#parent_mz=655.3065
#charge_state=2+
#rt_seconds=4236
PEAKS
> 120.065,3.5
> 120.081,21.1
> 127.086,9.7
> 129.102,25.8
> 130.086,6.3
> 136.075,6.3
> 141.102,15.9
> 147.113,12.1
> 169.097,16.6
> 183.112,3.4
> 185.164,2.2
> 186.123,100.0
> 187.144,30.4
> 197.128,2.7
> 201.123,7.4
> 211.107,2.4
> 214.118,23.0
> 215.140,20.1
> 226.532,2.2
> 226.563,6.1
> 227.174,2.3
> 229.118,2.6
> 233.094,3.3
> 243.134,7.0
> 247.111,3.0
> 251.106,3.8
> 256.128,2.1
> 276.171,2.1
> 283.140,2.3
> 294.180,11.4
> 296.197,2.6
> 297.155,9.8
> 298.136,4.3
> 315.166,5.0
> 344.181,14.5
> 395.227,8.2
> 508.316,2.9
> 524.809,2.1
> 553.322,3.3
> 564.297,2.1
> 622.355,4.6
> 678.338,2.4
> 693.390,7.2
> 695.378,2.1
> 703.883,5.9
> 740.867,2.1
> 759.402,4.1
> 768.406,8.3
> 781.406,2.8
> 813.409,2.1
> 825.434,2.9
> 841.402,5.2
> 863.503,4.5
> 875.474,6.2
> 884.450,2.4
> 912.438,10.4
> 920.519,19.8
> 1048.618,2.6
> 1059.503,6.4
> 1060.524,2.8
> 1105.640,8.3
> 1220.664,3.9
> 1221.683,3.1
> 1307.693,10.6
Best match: MPVHVNYAFMT
Confidence in the match: 0.90
Molecular formula: C60H88N14O15S2
Calculated monoisotopic mass: 1308.5995 Da
Explained intensity: 12%
Backbone bonds with an ion: 6 of 10
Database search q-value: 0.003
Organism: Fervidobacterium pennivorans
Cleavage: one end was not made by the enzyme
Annotated peaks:
- y(1)+, 120.065
- immonium F, 120.081
- immonium Y, 136.075
- y(2)-H2O+, 233.094
- y(2)+, 251.106
- b(5)+, 564.297
- b(6)+, 678.338
- a(7)+, 813.409
- b(7)+, 841.402
- b(8)+, 912.438
- b(9)+, 1059.503

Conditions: The sample derives from Fervidobacterium pennivorans DSM 9078. Conditions of this sample: strain: DSM 9078; genome: CP003260. The digest was prepared with trypsin. Instrument used: Orbitrap Exploris 480.